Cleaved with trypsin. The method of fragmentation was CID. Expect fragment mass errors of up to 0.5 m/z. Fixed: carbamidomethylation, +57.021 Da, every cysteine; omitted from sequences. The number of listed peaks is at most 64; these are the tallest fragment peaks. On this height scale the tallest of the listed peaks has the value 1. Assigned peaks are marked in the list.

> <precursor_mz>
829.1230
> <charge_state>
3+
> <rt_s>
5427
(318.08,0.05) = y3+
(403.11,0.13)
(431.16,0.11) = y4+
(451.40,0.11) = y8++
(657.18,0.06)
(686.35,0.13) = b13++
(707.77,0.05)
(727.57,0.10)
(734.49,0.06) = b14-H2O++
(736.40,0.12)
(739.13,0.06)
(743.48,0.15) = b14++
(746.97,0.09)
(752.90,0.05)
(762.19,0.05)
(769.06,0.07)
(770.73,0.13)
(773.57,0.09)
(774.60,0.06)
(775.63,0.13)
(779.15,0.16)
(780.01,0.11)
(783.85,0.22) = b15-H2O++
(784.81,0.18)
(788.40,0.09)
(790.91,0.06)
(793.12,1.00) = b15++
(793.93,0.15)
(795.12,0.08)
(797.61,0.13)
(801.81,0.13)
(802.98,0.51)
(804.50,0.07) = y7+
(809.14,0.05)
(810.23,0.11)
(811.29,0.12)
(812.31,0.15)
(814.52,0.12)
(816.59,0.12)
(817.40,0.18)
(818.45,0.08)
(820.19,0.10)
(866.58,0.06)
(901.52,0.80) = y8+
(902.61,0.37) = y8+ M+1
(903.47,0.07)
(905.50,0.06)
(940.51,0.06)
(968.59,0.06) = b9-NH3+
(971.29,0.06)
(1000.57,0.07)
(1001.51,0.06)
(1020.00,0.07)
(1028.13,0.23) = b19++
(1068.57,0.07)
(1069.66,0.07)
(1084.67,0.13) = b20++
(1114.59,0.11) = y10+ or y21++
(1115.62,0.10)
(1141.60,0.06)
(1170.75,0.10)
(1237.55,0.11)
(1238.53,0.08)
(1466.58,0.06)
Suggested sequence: KELDALLSDDSLANVPFLILGNK [90%]
Formula: C112H185N27O36
Intensity explained: 42%
Measured neutral mass: 2484.347 Da